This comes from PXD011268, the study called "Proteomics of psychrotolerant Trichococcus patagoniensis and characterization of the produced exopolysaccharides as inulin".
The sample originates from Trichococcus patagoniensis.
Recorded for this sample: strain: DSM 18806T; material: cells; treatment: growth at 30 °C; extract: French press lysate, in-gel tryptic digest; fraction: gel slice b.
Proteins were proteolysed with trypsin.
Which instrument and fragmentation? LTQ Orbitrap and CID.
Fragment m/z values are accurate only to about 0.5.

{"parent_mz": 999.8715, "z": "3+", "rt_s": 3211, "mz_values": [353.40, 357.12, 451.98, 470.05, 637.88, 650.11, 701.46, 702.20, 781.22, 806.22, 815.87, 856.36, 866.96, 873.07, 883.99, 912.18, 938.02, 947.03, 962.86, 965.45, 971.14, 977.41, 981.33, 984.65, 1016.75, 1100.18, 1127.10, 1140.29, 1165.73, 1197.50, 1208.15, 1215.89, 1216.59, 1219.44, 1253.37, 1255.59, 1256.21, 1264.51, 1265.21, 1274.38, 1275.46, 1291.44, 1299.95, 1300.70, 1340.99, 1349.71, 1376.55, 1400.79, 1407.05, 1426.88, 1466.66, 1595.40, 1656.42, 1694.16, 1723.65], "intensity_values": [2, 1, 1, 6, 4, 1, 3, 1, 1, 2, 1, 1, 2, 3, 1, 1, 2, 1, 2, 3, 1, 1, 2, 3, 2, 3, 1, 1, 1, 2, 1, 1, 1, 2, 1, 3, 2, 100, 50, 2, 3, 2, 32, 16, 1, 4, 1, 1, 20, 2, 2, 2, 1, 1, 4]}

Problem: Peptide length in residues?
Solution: A total of 28 residues.

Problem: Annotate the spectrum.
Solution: 470.05 -> b5, 637.88 -> y12^2+, 866.96 -> y24^3+, 873.07 -> y16^2+, 1100.18 -> y20^2+, 1255.59 -> y23-H2O^2+, 1264.51 -> y23^2+, 1299.95 -> y24^2+, 1407.05 -> y26^2+, 1466.66 -> b14, 1723.65 -> b16

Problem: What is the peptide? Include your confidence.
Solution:
1. LADVAPTMLDLLNVEKPAEMTGESLIVK	99%